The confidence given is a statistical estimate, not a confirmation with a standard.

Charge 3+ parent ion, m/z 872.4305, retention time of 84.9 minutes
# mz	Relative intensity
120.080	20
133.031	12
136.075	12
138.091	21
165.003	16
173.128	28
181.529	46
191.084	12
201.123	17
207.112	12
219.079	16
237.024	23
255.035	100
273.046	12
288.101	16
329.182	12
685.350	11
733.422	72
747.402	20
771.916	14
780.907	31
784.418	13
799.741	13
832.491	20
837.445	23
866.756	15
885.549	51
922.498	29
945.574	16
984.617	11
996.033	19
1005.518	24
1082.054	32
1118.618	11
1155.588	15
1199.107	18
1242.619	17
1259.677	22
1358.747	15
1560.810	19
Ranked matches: {"MSSFGDFVALSDVC(cam)DVPTAKIISR": "99%"}
Monoisotopic mass: 2614.2771 Da
Precursor mass error: -2.8 ppm
Share of listed intensity explained: 49%
Backbone bonds with an ion: 12 of 23
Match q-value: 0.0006
Protein match: Bifunctional purine biosynthesis protein ATIC (ATIC, P31939)
Protein positions: 312-335
Taxon: Homo sapiens
Stretches of unproven order: G5-D6, V8-A9, S11-D12, C14-D15, P17-R24
Fragment annotation: 120.080 immonium F | 173.128 internal LS-CO | 191.084 a2 | 201.123 internal LS | 219.079 b2 | 288.101 b3-H2O | 780.907 y14^2 | 799.741 y22^3 | 837.445 y15^2 | 866.756 parent-NH3^3 | 885.549 y8 | 922.498 y17^2 | 984.617 y9 | 996.033 y18^2 | 1082.054 y20^2 | 1155.588 y21^2 | 1199.107 y22^2 | 1242.619 y23^2 | 1259.677 y11 | 1358.747 y12 | 1560.810 y14

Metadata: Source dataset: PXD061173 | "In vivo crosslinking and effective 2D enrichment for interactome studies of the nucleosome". Sample source (organism): Homo sapiens. The study improves an in vivo crosslinking mass spectrometry workflow using the azide-tagged crosslinker DSBSO, combining affinity enrichment on DBCO magnetic beads with size exclusion chromatography to map protein-protein interactions. Whole K562 cells or their nuclear extracts were crosslinked in replicates, and several SEC fractions per sample were analysed by LC-MS. Protease: trypsin. Spectra were acquired by HCD fragmentation; the instrument was Orbitrap Eclipse.